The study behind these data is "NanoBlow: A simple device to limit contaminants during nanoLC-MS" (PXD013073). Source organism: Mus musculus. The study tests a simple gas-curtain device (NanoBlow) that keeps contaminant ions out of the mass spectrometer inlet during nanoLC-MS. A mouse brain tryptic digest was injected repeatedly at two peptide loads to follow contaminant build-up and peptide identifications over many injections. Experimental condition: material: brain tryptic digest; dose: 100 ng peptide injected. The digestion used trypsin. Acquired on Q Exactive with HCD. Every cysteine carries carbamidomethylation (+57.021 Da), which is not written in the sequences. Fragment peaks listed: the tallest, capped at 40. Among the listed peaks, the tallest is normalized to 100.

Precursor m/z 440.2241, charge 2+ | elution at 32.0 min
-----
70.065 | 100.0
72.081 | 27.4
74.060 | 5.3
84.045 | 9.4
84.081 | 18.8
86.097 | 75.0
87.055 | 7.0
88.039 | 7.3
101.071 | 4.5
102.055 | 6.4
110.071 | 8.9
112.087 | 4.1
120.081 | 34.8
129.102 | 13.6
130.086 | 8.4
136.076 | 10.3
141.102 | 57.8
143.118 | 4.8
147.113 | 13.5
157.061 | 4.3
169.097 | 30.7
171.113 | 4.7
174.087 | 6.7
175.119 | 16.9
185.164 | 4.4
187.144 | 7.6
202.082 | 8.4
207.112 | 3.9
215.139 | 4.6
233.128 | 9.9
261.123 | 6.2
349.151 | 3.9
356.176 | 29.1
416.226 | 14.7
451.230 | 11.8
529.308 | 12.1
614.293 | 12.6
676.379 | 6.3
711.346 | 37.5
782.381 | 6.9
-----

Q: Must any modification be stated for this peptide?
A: No modification to report.

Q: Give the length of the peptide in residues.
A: Residue count: 7.

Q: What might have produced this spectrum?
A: PAPYFER
Certainty: firm

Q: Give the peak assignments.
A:
70.065	imm(P)
84.045	imm(E-H2O)
102.055	imm(E)
112.087	imm(R-NH3)
120.081	imm(F)
136.076	imm(Y)
141.102	a2
169.097	b2
175.119	y1
233.128	int(PY-CO)
261.123	int(PY)
356.176	y5²⁺
451.230	y3
614.293	y4
711.346	y5
782.381	y6

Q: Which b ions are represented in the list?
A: b2.

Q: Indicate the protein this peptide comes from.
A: Band 4.1-like protein 3 (Epb41l3, Q9WV92), residues 434 to 440 (not unique: other genes encoding it, 1).